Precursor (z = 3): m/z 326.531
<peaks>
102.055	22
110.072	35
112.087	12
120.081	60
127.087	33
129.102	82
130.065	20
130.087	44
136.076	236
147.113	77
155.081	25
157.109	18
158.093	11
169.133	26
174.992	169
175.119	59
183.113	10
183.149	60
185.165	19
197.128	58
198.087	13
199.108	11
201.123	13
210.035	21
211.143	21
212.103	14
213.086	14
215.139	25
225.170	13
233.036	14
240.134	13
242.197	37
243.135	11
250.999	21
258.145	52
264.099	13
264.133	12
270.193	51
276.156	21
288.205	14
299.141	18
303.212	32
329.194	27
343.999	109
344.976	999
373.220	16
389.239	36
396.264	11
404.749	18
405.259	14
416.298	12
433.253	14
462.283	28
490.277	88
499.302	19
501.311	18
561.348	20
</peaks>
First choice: RIYGVLEK
Estimated confidence: 0.99
Bonds covered: 6 of 7
Fragment ions: immonium Y 136.076; b4+ 490.277; y1-H2O+ 129.102; y1+ 147.113; y2-H2O+ 258.145; b2+ 270.193; y1-NH3+ 130.087; a2+ 242.197; y3+ 389.239; b2-NH3++ 127.087; a4+ 462.283; immonium E 102.055; y2+ 276.156; b3+ 433.253; a3+ 405.259; immonium R-NH3 112.087

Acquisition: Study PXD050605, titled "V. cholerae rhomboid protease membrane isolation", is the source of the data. The sample was obtained from Vibrio cholerae O1 biovar El Tor str. N16961. Sample conditions: strain: N16961; material: membrane fraction; fraction: gel band 10. The proteins had been digested by trypsin. The spectra were recorded on Orbitrap Fusion Lumos.